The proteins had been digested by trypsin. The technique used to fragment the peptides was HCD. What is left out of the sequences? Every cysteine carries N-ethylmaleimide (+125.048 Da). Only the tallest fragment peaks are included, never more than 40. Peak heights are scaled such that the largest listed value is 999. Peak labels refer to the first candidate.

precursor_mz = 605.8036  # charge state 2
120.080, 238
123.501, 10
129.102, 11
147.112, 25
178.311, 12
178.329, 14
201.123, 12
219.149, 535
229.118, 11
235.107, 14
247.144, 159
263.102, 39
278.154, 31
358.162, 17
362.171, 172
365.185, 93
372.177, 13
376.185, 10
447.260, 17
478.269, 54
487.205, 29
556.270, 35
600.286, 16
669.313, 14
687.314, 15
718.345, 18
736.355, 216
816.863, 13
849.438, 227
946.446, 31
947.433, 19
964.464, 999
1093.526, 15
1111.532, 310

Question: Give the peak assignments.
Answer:
- y1, 147.112
- y2, 278.154
- y3, 365.185
- y4, 478.269
- y6, 736.355
- y7, 849.438
- y8, 964.464
- y9, 1111.532
- y9^2+, 556.270
- b2, 247.144
- b3, 362.171
- y1-H2O, 129.102
- y6-H2O, 718.345
- y8-H2O, 946.446
- y8-NH3, 947.433
- y9-H2O, 1093.526
- a2, 219.149
- LS internal, 201.123
- DL internal, 229.118
- FD-CO internal, 235.107
- FD internal, 263.102
- DLE internal, 358.162
- LEE internal, 372.177
- FDL internal, 376.185
- DLEE internal, 487.205
- F immonium, 120.080

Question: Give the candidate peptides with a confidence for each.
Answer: VFDLEELSMK, 99%

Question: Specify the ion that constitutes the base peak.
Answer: Peak at m/z 964.464, assigned y8: the last 8 residues (DLEELSMK), charge 1+.

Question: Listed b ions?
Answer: b2 and b3.